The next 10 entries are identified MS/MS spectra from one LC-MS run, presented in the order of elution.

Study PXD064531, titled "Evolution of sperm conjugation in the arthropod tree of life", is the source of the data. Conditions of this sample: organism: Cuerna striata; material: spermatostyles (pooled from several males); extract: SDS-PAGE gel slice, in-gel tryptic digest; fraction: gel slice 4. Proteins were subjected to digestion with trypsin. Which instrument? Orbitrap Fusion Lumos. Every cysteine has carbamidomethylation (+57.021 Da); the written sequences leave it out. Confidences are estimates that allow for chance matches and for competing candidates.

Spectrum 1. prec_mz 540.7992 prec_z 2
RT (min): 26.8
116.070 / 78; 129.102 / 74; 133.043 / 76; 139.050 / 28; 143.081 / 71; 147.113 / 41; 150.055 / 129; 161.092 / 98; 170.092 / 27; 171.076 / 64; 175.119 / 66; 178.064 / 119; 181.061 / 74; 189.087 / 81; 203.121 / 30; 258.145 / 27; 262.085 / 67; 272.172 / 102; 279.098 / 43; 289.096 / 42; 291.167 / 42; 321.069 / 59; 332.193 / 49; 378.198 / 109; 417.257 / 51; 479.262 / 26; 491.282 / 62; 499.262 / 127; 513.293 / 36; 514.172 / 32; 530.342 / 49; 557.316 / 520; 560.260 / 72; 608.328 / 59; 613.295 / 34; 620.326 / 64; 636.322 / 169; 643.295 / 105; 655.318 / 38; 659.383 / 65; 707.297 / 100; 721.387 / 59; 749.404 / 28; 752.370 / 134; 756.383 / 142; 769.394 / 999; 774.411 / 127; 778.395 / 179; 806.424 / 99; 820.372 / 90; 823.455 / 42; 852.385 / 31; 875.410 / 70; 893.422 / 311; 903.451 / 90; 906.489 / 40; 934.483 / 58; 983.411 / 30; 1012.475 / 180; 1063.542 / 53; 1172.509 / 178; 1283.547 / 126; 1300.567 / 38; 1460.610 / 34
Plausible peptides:
1. RINDHLGQK: fairly high
PTMs: none; Mass error: +0.2 ppm; Matched intensity: 12%; Bond coverage: 5 of 8
Fragment ions:
- y1-H2O, 129.102
- y1, 147.113
- y2-NH3, 258.145
- y3, 332.193
- b4, 499.262
- a5, 608.328
- b5, 636.322
- b6, 749.404
- b7, 806.424
- a8, 906.489
- b8, 934.483
Likely also present: CCQCGADPDERPR/3 at m/z 540.88, with y1 175.119, y2 272.172, b2 321.069, y4 557.316, y6 769.394, y9 1012.475, y10 1172.509, y11 1300.567

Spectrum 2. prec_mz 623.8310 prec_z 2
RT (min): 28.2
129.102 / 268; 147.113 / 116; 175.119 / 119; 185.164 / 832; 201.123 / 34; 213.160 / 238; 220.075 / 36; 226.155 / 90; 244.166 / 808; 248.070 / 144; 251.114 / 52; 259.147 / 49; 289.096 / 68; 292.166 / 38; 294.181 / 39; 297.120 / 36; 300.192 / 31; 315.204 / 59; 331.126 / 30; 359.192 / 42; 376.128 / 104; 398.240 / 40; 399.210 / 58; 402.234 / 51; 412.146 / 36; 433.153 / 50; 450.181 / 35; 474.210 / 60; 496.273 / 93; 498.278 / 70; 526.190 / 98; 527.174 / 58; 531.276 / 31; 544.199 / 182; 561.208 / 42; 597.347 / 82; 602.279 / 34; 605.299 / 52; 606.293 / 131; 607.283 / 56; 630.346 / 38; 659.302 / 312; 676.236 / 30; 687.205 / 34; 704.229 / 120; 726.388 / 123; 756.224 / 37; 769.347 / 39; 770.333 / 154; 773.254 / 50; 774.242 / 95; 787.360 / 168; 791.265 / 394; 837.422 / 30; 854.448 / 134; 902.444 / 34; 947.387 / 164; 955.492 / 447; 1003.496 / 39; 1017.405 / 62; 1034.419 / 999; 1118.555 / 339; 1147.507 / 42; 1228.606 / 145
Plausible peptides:
1. KYTQEVVSHR: high
PTMs: none; Mass error: +0.7 ppm; Matched intensity: 17%; Bond coverage: 8 of 9
Fragment ions:
- y1, 175.119
- b2, 292.166
- y3, 399.210
- y4, 498.278
- y5, 597.347
- y6, 726.388
- y7-NH3, 837.422
- y7, 854.448
- y8, 955.492
- y9, 1118.555
Likely also present: VISCQGQDDPK/2 at m/z 623.79, with y1 147.113, b2 213.160, y2 244.166, b3 300.192, y3 359.192, y5 602.279, y6 659.302, y7 787.360, y8 947.387, y9 1034.419, y10 1147.507

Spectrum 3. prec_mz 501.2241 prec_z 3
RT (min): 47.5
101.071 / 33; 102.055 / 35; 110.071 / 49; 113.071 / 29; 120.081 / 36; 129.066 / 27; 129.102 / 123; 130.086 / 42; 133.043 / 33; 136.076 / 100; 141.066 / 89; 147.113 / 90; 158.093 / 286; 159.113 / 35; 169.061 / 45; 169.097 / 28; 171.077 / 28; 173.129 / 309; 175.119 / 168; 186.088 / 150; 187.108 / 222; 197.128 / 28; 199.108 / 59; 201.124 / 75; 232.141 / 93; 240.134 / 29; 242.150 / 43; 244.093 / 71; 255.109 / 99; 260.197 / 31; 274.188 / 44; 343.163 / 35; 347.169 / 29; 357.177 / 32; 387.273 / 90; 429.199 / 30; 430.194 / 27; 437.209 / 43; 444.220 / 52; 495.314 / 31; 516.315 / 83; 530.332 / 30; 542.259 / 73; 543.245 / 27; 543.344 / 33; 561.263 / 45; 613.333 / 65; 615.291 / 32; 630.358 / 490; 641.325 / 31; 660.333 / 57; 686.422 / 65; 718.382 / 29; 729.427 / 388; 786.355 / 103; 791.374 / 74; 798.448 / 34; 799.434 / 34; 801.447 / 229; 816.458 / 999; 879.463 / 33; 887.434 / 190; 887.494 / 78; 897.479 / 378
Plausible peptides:
1. IGHEFEDETPDGR: fairly high
PTMs: none; Mass error: +1.6 ppm; Matched intensity: 12%; Bond coverage: 5 of 12
Fragment ions:
- E immonium, 102.055
- H immonium, 110.071
- F immonium, 120.081
- y1-NH3, 158.093
- y1, 175.119
- y2, 232.141
- y3, 347.169
- b4, 437.209
- y4, 444.220
Likely also present: NASVNELVR/2 at m/z 501.27, with b2 186.088, y2 274.188, y3 387.273, y4 516.315, y5 630.358, y6 729.427, y7 816.458, y8 887.494

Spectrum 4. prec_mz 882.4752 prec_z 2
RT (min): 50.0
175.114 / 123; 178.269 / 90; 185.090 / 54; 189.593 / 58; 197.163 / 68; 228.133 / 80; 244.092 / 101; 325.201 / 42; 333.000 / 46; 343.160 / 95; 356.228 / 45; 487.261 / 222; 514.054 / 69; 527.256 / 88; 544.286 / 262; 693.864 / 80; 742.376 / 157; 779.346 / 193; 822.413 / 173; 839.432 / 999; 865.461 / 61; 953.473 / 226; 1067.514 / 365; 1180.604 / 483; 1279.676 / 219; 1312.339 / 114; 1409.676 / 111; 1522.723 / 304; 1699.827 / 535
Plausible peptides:
1. KINEVLNNPPTPGSQR: high
PTMs: none; Mass error: +1.8 ppm; Matched intensity: 60%; Bond coverage: 8 of 15
Fragment ions:
- int(IN), 228.133
- int(NE), 244.092
- int(NEV), 343.160
- b3, 356.228
- y5-NH3, 527.256
- y5, 544.286
- y7, 742.376
- y8-NH3, 822.413
- y8, 839.432
- y9, 953.473
- y10, 1067.514
- y11, 1180.604
- y12, 1279.676

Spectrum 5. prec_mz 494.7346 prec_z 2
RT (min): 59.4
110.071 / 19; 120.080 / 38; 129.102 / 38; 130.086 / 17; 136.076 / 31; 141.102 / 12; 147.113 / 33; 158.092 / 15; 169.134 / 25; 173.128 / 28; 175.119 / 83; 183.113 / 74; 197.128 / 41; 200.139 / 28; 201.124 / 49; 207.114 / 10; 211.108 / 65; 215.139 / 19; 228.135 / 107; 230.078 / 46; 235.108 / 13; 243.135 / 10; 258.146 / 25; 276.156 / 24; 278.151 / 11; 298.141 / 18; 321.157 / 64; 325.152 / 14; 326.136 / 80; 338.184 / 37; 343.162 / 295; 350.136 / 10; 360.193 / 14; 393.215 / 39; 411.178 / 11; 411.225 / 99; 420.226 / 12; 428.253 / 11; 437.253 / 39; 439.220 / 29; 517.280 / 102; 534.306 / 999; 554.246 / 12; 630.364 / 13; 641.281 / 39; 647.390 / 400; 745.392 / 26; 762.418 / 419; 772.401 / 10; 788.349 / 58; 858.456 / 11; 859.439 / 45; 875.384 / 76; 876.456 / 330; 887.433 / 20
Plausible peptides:
1. ISFSDYEK: fairly high
PTMs: none; Mass error: -0.3 ppm; Matched intensity: 14%; Bond coverage: 7 of 7
Fragment ions:
- F immonium, 120.080
- y1-H2O, 129.102
- y1-NH3, 130.086
- Y immonium, 136.076
- y1, 147.113
- a2, 173.128
- b2-H2O, 183.113
- b2, 201.124
- y2-H2O, 258.146
- y2, 276.156
- y3, 439.220
- y4, 554.246
- y5, 641.281
- y6, 788.349
- y7, 875.384

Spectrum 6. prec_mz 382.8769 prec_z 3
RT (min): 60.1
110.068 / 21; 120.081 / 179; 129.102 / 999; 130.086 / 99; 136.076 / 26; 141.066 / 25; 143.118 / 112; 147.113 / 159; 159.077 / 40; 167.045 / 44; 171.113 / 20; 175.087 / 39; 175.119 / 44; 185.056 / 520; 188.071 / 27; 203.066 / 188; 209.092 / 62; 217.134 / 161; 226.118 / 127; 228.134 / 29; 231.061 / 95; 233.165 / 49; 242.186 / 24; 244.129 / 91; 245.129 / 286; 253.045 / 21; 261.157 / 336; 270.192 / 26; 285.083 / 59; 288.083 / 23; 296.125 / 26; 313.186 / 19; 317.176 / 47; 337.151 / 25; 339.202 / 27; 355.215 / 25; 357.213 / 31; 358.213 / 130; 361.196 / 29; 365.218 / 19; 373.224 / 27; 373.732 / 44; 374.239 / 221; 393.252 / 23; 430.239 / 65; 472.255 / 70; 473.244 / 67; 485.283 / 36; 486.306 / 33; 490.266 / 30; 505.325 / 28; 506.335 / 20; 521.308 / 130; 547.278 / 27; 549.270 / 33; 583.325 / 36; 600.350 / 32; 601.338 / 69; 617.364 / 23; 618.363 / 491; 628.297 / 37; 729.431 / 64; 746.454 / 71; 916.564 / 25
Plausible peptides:
1. DDGLKPFLNK: high
PTMs: none; Mass error: +0.7 ppm; Matched intensity: 60%; Bond coverage: 8 of 9
Fragment ions:
- F immonium, 120.081
- y1-H2O, 129.102
- y1-NH3, 130.086
- y1, 147.113
- a2, 203.066
- b2, 231.061
- y2-NH3, 244.129
- y2, 261.157
- b3, 288.083
- y3-NH3, 357.213
- int(PFL), 358.213
- y6-NH3 2+, 365.218
- int(KPF), 373.224
- y6 2+, 373.732
- y3, 374.239
- int(PFLN), 472.255
- int(LKPF), 486.306
- y4, 521.308
- y5-NH3, 601.338
- y5, 618.363
- y6-NH3, 729.431
- y6, 746.454
- y8, 916.564

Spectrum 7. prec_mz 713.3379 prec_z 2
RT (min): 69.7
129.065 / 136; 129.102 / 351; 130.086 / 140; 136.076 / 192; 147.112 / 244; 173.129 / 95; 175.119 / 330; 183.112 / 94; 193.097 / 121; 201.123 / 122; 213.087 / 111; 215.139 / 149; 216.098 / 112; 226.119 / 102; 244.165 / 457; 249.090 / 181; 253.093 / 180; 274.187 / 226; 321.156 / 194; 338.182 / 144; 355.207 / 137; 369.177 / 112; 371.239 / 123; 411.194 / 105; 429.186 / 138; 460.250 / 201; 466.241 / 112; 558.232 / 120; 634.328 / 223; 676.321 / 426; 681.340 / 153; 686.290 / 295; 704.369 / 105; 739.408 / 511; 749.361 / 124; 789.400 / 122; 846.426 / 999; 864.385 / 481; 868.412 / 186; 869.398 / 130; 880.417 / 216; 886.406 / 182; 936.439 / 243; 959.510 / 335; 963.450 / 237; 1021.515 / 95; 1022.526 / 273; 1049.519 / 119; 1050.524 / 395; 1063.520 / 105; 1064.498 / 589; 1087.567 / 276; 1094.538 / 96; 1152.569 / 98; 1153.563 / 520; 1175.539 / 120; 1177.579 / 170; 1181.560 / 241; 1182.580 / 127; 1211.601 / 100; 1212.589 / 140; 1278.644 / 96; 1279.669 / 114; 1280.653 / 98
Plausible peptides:
1. M[Oxidation]TLTVDDVVCTR: high
PTMs: oxidation on M1; Mass error: -1.9 ppm; Matched intensity: 19%; Bond coverage: 8 of 11
Fragment ions:
- y1, 175.119
- b2, 249.090
- y5, 634.328
- precursor-CH4SO 2+, 681.340
- y6, 749.361
- y7, 864.385
- y8, 963.450
- y9, 1064.498
- y10, 1177.579
- y11, 1278.644

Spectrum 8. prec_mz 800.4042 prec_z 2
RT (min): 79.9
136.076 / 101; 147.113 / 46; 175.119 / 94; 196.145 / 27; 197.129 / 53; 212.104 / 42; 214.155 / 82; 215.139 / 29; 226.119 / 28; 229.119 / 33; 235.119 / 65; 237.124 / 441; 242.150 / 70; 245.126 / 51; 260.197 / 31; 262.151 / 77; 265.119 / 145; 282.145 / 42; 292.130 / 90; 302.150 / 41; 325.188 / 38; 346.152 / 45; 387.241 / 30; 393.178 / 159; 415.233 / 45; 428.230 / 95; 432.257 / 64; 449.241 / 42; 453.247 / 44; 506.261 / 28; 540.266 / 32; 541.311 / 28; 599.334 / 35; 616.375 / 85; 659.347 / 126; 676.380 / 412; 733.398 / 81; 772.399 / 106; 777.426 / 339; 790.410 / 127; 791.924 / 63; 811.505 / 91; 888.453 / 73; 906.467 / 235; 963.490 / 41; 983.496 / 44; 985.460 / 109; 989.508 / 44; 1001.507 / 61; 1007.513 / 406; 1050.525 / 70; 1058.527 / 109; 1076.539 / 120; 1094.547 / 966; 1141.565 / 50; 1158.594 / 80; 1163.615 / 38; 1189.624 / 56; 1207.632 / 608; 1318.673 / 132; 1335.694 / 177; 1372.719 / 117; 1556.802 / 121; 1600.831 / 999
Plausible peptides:
1. TYQLSTETPFGISR: high
PTMs: none; Mass error: -0.1 ppm; Matched intensity: 62%; Bond coverage: 10 of 13
Fragment ions:
- Y immonium, 136.076
- y1, 175.119
- int(QL-CO), 214.155
- a2, 237.124
- int(QL), 242.150
- y2-NH3, 245.126
- y2, 262.151
- b2, 265.119
- int(YQ), 292.130
- int(PFG), 302.150
- b3, 393.178
- y4-NH3, 415.233
- y4, 432.257
- b4, 506.261
- y6-NH3, 659.347
- y6, 676.380
- y7, 777.426
- y8-H2O, 888.453
- y8, 906.467
- y9-H2O, 989.508
- y9, 1007.513
- y10-H2O, 1076.539
- y10, 1094.547
- y11-H2O, 1189.624
- y11, 1207.632
- y12-NH3, 1318.673
- y12, 1335.694

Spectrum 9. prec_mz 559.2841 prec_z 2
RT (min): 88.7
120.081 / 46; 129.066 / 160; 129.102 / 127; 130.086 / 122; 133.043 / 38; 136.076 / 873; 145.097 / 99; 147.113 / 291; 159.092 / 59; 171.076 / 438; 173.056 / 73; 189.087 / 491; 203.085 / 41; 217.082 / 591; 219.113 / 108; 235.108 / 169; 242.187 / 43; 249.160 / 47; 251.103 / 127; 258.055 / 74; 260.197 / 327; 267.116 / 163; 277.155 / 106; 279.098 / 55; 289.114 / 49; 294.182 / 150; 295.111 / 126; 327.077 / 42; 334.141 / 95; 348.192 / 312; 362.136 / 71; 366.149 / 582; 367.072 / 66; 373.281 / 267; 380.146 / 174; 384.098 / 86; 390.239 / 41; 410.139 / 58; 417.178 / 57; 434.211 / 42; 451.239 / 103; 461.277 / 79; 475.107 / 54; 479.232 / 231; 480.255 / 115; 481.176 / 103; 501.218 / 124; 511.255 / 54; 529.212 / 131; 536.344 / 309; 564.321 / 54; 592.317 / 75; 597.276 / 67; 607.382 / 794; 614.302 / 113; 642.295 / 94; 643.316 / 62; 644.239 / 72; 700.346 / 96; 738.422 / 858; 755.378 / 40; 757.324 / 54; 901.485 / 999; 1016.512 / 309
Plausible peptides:
1. TDYMAYLLK: high
PTMs: none; Mass error: +1.0 ppm; Matched intensity: 76%; Bond coverage: 8 of 8
Fragment ions:
- y1-H2O, 129.102
- y1-NH3, 130.086
- Y immonium, 136.076
- y1, 147.113
- a2, 189.087
- int(MA), 203.085
- b2, 217.082
- int(AY), 235.108
- y2-H2O, 242.187
- int(YL-CO), 249.160
- int(DY-CO), 251.103
- y2, 260.197
- int(YM-CO), 267.116
- int(YL), 277.155
- int(DY), 279.098
- int(YM), 295.111
- int(AYL), 348.192
- b3-H2O, 362.136
- int(YMA), 366.149
- y3, 373.281
- b3, 380.146
- int(YLL), 390.239
- int(DYM), 410.139
- int(AYLL), 461.277
- int(MAYL), 479.232
- int(DYMA), 481.176
- int(YMAY), 529.212
- y4, 536.344
- y5, 607.382
- y6, 738.422
- y7, 901.485
- y8, 1016.512

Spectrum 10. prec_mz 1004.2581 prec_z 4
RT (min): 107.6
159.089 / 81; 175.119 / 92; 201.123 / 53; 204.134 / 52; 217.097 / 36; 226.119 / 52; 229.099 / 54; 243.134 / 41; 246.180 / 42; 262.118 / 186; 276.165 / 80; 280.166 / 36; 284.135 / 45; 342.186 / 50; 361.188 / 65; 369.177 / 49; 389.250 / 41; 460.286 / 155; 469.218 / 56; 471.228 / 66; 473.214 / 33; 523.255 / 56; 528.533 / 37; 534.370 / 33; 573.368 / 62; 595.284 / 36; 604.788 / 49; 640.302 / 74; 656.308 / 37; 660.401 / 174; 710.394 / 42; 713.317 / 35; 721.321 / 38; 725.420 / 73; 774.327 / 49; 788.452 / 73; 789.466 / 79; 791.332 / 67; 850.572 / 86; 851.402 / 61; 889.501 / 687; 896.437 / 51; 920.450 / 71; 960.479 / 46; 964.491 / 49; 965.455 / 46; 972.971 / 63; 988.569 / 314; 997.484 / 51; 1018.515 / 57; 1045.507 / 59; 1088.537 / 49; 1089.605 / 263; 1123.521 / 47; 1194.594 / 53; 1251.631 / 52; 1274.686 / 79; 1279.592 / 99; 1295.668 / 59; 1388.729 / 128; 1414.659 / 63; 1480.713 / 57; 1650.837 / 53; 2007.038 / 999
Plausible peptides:
1. FNVEDWPSIKPTTPWGQTPMLEANGQTVTQSIAITR: fairly high
PTMs: none; Mass error: +1.0 ppm; Matched intensity: 51%; Bond coverage: 15 of 35
Fragment ions:
- W immonium, 159.089
- y1, 175.119
- int(SI), 201.123
- int(PM), 229.099
- int(LE), 243.134
- b2, 262.118
- y2, 276.165
- int(PML), 342.186
- b3, 361.188
- y3, 389.250
- y4, 460.286
- int(PWGQ), 469.218
- int(PMLE), 471.228
- int(WGQT), 473.214
- y5, 573.368
- int(PTTPWG), 640.302
- int(PMLEAN), 656.308
- y6, 660.401
- y7, 788.452
- b6, 791.332
- y8, 889.501
- y9, 988.569
- y10, 1089.605
- y34 3+, 1251.631
- y12, 1274.686
- y13, 1388.729